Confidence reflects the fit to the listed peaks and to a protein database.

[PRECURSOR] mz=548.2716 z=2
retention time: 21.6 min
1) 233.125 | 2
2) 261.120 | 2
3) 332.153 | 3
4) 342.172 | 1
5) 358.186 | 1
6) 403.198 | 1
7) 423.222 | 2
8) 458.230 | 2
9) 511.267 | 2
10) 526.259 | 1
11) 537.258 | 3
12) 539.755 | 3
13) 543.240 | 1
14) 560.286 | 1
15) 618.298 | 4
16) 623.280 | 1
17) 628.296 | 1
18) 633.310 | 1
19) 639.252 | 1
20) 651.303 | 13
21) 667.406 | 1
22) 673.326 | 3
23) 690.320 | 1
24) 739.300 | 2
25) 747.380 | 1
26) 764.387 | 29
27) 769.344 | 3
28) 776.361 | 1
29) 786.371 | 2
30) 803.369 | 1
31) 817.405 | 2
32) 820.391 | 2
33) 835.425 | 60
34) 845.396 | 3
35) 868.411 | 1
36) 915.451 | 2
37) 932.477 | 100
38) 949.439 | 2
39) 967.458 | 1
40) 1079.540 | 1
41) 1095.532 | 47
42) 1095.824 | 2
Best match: YPALNNFEK
Conf.: 99%
Could also be: none in contention
Modified residues: none | Source protein: Protein YOP1 (PDIGIT_LOCUS6518, A0A9W4UFR1) | Species: Periconia digitata | Neutral mass: 1094.529 Da
Peak labels:
233.125 → a2
261.120 → b2
332.153 → b3
342.172 → int LNN
423.222 → y3
458.230 → y8-NH3²⁺
537.258 → y4
539.755 → precursor-NH3²⁺
651.303 → y5
673.326 → b6
764.387 → y6
803.369 → b7-NH3
817.405 → y7-H2O
820.391 → b7
835.425 → y7
915.451 → y8-NH3
932.477 → y8
949.439 → b8
1095.532 → precursor

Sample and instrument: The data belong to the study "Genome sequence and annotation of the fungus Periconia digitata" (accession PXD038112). The sample was sourced from Periconia digitata. Experimental condition: strain: Y3 (CNCM I-4278); material: mycelium. The digesting enzyme was trypsin. Source instrument: timsTOF Pro.